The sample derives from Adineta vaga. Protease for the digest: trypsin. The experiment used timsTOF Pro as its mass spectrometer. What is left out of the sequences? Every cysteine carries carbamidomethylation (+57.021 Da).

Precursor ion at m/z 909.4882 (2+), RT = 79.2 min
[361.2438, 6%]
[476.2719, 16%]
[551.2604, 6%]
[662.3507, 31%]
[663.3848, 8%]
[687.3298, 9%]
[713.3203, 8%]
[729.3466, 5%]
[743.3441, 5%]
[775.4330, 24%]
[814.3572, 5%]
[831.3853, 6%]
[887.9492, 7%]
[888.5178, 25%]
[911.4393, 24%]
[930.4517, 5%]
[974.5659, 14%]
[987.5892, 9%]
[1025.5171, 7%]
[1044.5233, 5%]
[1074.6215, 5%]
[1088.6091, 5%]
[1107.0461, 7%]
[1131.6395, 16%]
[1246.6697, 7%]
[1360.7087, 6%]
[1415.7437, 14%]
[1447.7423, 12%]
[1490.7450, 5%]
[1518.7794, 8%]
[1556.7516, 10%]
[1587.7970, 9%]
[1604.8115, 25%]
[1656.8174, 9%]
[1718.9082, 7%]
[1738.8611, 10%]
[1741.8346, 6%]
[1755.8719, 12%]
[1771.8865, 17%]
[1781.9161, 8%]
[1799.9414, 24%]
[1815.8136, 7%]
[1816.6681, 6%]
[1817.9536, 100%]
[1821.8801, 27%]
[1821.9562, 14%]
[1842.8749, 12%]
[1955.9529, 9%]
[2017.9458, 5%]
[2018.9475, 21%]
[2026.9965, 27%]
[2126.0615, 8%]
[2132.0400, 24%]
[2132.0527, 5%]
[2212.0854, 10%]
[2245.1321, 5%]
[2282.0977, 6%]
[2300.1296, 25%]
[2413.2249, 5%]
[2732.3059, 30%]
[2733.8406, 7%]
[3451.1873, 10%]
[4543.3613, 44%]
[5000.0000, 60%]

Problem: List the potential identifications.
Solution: VLSASNDGSVLLWDITK [confident, 99%]

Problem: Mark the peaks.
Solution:
m/z 1817.9536: prec
m/z 662.3507: y_5
m/z 888.5178: y_7
m/z 775.4330: y_6
m/z 476.2719: y_4
m/z 1131.6395: y_10
m/z 1447.7423: y_13
m/z 987.5892: y_8
m/z 687.3298: b_7
m/z 1587.7970: y_15-H2O
m/z 1518.7794: y_14
m/z 1025.5171: b_11-H2O
m/z 1246.6697: y_11
m/z 1718.9082: y_16
m/z 831.3853: b_9
m/z 1360.7087: y_12
m/z 361.2438: y_3
m/z 814.3572: b_9-NH3
m/z 1074.6215: y_9
m/z 930.4517: b_10

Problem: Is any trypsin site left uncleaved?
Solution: None were missed.

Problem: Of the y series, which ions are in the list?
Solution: y3, y4, y5, y6, y7, y8, y9, y10, y11, y12, y13, y14 and y16.

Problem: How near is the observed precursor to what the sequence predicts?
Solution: Calc. m/z 909.4858, error +2.6 ppm.